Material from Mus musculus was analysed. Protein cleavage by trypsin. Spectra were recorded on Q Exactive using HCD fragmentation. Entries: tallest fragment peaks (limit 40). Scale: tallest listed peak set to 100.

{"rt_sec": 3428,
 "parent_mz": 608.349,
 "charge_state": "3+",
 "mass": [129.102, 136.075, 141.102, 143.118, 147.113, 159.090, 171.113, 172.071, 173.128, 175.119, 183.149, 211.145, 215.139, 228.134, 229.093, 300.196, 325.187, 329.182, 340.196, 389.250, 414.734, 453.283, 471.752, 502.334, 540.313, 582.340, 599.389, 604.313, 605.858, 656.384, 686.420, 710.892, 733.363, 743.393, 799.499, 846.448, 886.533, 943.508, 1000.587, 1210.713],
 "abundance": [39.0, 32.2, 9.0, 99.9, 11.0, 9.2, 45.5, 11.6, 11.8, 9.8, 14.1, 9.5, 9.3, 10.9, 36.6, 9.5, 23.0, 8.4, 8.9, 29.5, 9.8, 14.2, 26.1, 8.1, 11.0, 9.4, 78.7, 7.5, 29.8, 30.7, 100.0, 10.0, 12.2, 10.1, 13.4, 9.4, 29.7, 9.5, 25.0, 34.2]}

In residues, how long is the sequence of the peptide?
Its length is 17 residues.

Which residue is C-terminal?
Lysine, i.e. K.

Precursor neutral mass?
Multiplying (m/z − 1.00728) by 3 gives a neutral mass of 1822.025 Da.

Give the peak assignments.
- y1-H2O, 129.102
- a2, 143.118
- y1, 147.113
- b2, 171.113
- NG internal, 172.071
- PL-CO internal, 183.149
- PL internal, 211.145
- IT internal, 215.139
- LN internal, 228.134
- NGG internal, 229.093
- y4++, 300.196
- PLN internal, 325.187
- GGIT internal, 329.182
- y2, 389.250
- PLK(gg) internal, 453.283
- y3, 502.334
- SPLK(gg) internal, 540.313
- y4, 599.389
- y10++, 605.858
- y11++, 656.384
- y5, 686.420
- y6, 799.499
- y7, 886.533
- y8, 1000.587
- y10, 1210.713

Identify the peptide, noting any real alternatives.
GLNGGITPLNSISPLK(gg)K (prob. 0.99)

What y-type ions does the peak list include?
y1, y2, y3, y4, y5, y6, y7, y8, y10 and y11.

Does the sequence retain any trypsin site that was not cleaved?
It has none.

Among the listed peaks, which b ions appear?
b2.